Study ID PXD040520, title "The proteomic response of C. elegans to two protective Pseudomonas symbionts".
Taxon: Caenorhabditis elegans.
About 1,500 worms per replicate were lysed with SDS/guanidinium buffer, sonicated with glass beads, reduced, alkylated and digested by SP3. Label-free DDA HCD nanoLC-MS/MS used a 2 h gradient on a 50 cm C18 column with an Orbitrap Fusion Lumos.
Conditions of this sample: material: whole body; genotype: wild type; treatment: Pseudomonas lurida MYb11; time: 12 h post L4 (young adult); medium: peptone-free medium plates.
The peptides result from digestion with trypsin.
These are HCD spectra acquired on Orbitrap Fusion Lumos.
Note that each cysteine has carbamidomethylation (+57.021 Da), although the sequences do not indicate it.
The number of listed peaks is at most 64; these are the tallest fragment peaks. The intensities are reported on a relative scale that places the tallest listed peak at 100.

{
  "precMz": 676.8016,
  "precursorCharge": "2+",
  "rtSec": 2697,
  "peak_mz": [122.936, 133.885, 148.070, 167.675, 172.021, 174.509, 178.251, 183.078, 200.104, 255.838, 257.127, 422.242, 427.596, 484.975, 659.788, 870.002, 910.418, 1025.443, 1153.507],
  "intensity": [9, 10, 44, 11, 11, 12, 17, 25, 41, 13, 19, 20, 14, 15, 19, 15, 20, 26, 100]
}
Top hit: AQGADEETEFQK
Probability correct: 90%
Modified residues: none
Calculated monoisotopic mass: 1351.5892 Da
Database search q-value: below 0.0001
Observed mass: 1351.589 Da
Interpreted peaks: 422.242: y3, 910.418: y7, 1025.443: y8, 1153.507: y10, 200.104: b2, 257.127: b3, 183.078: b2-NH3